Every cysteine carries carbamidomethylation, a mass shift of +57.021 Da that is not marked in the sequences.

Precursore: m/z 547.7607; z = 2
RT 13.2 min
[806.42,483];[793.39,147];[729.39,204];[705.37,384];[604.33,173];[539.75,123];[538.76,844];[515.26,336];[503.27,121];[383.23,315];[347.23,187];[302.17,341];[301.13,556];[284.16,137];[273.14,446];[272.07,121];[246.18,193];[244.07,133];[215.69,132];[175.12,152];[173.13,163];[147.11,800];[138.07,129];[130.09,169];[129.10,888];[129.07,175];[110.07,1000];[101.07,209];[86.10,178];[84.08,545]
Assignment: QCTTTLNEK 99%
Formula: C43H75N13O18S
Monoisotopic mass: 1093.5074 Da
Intensity explained: 50%
Bonds covered: 5 of 8
Protein: Aminopeptidase N (A0A7M7QJD4)
Protein's organism: Nasonia vitripennis
Neutral mass: 1093.507 Da
Order taken from the database: Q1-C2, L6-E8
Annotated peaks:
84.08  K-NH3 immonium
86.10  L/I immonium
101.07  a1+
129.10  y1-H2O+
130.09  y1-NH3+
147.11  y1+
272.07  b2-NH3+
503.27  y4+
538.76  prec-H2O++
604.33  y5+
705.37  y6+
806.42  y7+

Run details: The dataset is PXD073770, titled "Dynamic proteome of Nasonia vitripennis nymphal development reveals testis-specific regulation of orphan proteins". The sample comes from Nasonia vitripennis. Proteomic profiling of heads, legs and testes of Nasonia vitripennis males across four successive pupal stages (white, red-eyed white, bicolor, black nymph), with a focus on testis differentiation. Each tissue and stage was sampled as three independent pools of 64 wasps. Peptides were generated by digestion with trypsin. Acquisition instrument: Q Exactive HF.